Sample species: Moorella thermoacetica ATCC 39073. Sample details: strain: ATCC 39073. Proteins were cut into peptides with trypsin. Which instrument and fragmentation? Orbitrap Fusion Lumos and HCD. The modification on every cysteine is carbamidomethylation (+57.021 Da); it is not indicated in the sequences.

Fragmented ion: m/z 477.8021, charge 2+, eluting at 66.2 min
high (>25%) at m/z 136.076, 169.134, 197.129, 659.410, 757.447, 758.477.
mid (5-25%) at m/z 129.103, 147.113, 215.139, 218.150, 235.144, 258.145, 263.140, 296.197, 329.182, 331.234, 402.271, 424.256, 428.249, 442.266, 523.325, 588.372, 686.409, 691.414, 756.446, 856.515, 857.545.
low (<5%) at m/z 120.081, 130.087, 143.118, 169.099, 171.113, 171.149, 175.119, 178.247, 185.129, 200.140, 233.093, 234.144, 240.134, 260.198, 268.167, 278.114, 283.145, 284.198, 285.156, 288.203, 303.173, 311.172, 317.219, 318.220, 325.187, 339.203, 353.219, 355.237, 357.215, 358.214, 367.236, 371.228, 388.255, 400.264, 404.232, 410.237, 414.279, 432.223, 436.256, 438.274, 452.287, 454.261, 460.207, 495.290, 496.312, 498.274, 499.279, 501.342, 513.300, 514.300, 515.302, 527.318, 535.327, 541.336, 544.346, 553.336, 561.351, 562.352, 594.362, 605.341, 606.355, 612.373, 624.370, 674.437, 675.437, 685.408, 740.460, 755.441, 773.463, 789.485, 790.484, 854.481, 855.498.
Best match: PVVASVALAK
Probability correct: 99%
PTMs: none
Monoisotopic mass: 953.5910 Da
Explained intensity: 59%
Bonds covered: 9 of 9
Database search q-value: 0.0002
Precursor neutral mass: 953.590 Da
Labelled peaks: y1 +K (147.113), y2 +A (218.150), y3 +L (331.234), y4 +A (402.271), y5 +V (501.342), y6 +S (588.372), y7 +A (659.410), y8 +V (758.477), y9 +V (857.545), b2 +PV (197.129), b3 +V (296.197), b4 +A (367.236), b6 +SV (553.336), b7 +A (624.370), y1-H2O (129.103), y1-NH3 (130.087), y2-H2O (200.140), y8-H2O (740.460), y8-NH3++ (371.228), b5-H2O (436.256), b6-H2O (535.327), b7-H2O (606.355), b9-H2O (790.484), a2 (169.134), internal VA-CO (143.118), internal VA (171.113), internal AL (185.129), internal VAS-H2O (240.134), internal VAS (258.145), internal VAL (284.198), internal ASVA (329.182), internal VALA (355.237), internal VVAS (357.215)